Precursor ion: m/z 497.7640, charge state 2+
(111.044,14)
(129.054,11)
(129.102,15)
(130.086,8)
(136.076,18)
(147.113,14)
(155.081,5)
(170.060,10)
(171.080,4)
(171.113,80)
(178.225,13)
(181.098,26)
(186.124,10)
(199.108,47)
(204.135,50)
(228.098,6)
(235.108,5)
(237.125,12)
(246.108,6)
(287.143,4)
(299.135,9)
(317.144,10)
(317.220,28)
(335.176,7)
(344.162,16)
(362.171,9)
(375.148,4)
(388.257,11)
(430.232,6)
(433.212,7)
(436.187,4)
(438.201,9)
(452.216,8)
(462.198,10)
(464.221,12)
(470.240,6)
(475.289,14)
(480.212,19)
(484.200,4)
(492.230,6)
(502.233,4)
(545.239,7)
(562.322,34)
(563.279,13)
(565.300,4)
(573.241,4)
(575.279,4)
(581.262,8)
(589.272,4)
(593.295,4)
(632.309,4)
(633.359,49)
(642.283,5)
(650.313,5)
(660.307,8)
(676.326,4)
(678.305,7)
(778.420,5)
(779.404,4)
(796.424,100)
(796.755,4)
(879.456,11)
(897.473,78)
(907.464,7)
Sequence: PTYASSAIGK
Est. probability: 0.99
Modified residues: none | Mass error: +0.3 ppm | Share of listed intensity explained: 72% | Bond coverage: 9 of 9 | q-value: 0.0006 | Protein match: C-phycocyanin alpha chain (cpcA, Q1XDA9) | Residues: 72-81 | Precursor neutral mass: 993.513 Da | Termini: one end was not made by the enzyme
Fragment annotation: y1 at 147.113 | y2 at 204.135 | y3 at 317.220 | y4 at 388.257 | y5 at 475.289 | y6 at 562.322 | y7 at 633.359 | y8 at 796.424 | y9 at 897.473 | b2 at 199.108 | b3 at 362.171 | b4 at 433.212 | b7 at 678.305 | y1-H2O at 129.102 | y1-NH3 at 130.086 | y2-H2O at 186.124 | y8-H2O at 778.420 | y8-NH3 at 779.404 | y9-H2O at 879.456 | b2-H2O at 181.098 | b3-H2O at 344.162 | b5-H2O at 502.233 | b7-H2O at 660.307 | a2 at 171.113 | a7 at 650.313 | internal ASS-H2O at 228.098 | internal YA at 235.108 | internal ASS at 246.108 | immonium Y at 136.076

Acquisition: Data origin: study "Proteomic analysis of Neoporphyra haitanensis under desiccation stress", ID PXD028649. The sample material stems from Pyropia haitanensis. Sample details: material: thalli; treatment: desiccation to 5% relative water content. Peptides were produced with trypsin as the protease. Mass spectrometer: Orbitrap Fusion Lumos. Fragmentation method: HCD.